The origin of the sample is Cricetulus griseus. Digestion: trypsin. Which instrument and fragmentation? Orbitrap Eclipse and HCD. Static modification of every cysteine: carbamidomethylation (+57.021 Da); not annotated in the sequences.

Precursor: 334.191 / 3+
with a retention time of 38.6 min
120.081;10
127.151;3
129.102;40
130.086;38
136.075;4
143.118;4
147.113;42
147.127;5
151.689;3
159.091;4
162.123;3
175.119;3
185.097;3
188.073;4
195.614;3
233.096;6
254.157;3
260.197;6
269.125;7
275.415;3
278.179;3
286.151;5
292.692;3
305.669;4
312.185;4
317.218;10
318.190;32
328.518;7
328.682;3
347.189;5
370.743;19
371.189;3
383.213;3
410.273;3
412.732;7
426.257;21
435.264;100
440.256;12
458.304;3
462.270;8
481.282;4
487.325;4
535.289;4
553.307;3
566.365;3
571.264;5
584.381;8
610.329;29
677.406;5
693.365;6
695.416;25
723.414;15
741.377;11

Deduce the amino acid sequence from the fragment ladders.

The precursor sits at m/z 334.191 with charge 3+, so the neutral mass is 999.551 Da.

y series, read from the C-terminus, beginning at water plus a proton (19.018):
y1 147.113: +128.095 = K
y2 260.197: +113.084 = L/I
y3 317.218: +57.021 = G
y5 487.325: +170.107 = perhaps A + V, or G + L/I (order unknown)
y6 584.381: +97.056 = P
Gap between the last y ion and the whole peptide (MH+): 416.18 = residues not identified by this step

b series read N-terminus first; origin at a proton (1.007):
b? 571.264: +570.257 = residues not identified by this step
b? 741.377: +170.113 = perhaps A + V, or G + L/I (order unknown)
From the final b ion to the full peptide (MH+, water subtracted): 241.17 = perhaps K + L/I (order unknown)

Across the two ladders, b 571.264 to the complement of y 487.325: 57.02 = G
Across the two ladders, b 571.264 to the complement of y 317.218: 113.08 = L/I

Partial sequence: [416.18]PGLGLK. Leu and Ile weigh the same, so both are written L.

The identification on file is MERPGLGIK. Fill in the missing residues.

416.18: MER, 416.184 by calculation
Its calculated mass is 999.554 Da, and the precursor gives 999.551.

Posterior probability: 0.99
Ion assignments: 435.264 = y8++ | 147.113 = y1 | 129.102 = y1-H2O | 130.086 = y1-NH3 | 426.257 = y8-H2O++ | 370.743 = y7++ | 741.377 = b7 | 317.218 = y3 | 584.381 = y6 | 328.518 = parent-NH3+++ | 233.096 = a2 | 260.197 = y2 | 571.264 = b5 | 286.151 = internal-ER | 487.325 = y5 | 292.692 = y6++ | 371.189 = b7++